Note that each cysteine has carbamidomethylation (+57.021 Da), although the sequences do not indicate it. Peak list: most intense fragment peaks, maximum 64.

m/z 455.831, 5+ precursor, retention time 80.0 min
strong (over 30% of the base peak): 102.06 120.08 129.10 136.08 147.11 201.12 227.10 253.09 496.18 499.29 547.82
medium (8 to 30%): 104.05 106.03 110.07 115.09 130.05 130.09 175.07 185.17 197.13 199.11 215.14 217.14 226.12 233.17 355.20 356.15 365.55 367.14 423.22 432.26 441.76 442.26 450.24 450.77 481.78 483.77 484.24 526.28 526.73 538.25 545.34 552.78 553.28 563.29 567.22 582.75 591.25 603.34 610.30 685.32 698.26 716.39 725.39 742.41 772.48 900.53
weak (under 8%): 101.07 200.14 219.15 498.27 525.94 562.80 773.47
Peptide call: DHNEAMKPEEPPQNLLREK 99%
Chemical formula: C96H155N29O33S
Explained intensity: 63%
From protein: Protein-L-isoaspartate O-methyltransferase domain-containing protein 1 (PCMTD1, Q96MG8)
Residues: 319-337
Protein's organism: Homo sapiens
Observed mass: 2274.119 Da
Residues whose order the peaks leave open: D1-H2, P8-E9, Q13-L15, R17-E18
Matched peaks: Q immonium at 101.07; E immonium at 102.06; M immonium at 104.05; H immonium at 110.07; y1-H2O at 129.10; y1-NH3 at 130.09; y1 at 147.11; internal PE-CO at 199.11; internal PQ at 226.12; internal PE at 227.10; b2 at 253.09; internal KPE at 355.20; internal PEE at 356.15; y9^3+ at 365.55; b3 at 367.14; y3 at 432.26; y7-H2O^2+ at 441.76; y7-NH3^2+ at 442.26; y7^2+ at 450.77; internal KPEE at 484.24; b4 at 496.18; y8^2+ at 499.29; b9^2+ at 526.73; y4 at 545.34; y9^2+ at 547.82; b5 at 567.22; b10^2+ at 591.25; y10-H2O^2+ at 603.34; b6 at 698.26; y12-H2O^2+ at 716.39; y12^2+ at 725.39; y7 at 900.53

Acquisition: Sample origin: Homo sapiens. Conditions of this sample: material: colorectal tissue, microdissected cells (FFPE); clinical group: adenoma. Peptides were produced with trypsin as the protease. Spectra were acquired by HCD fragmentation.